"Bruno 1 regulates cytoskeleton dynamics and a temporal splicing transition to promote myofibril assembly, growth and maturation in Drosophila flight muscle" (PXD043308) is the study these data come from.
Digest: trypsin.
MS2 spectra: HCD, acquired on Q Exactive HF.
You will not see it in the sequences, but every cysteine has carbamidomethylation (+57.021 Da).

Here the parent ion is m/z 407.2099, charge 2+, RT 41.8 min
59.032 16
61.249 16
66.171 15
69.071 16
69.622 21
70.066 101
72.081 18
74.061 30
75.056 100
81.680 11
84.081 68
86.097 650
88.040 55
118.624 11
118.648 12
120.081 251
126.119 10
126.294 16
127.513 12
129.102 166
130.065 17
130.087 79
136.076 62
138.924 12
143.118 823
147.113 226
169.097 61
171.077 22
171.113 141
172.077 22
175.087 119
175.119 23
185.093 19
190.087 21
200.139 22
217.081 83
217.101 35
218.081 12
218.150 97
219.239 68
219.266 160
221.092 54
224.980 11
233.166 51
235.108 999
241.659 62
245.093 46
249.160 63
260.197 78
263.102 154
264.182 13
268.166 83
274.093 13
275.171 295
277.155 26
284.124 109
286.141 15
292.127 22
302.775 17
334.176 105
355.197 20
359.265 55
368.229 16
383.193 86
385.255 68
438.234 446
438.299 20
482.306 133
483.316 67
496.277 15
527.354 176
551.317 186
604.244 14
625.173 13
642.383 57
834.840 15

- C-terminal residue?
  K, that is, lysine.

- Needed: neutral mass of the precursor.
  Subtract 1.00728 from the m/z and multiply the result by 2: 812.405 Da.

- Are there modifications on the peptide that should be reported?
  No.

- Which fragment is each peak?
  y(1) +K (147.113), y(2) +A (218.150), y(3) +G (275.171), y(4) +Y (438.234), y(5) +I (551.317), b(2) +DF (263.102), y(1)-H2O (129.102), y(1)-NH3 (130.087), y(2)-H2O (200.139), b(2)-H2O (245.093), a(1) (88.040), a(2) (235.108), int. YG (221.092), int. IY-CO (249.160), int. IY (277.155), int. YGA (292.127), int. IYG (334.176), imm. K-NH3 (84.081), imm. L/I (86.097), imm. F (120.081), imm. Y (136.076)

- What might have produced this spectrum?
  DFIYGAK
Certainty: 0.99
Further peaks fit a co-eluting peptide: GIDPAVLK (2+, m/z 406.75): b(2) (171.113), y(2) (260.197), b(3) (286.141), y(3) (359.265), b(4) (383.193), y(5) (527.354), y(6) (642.383)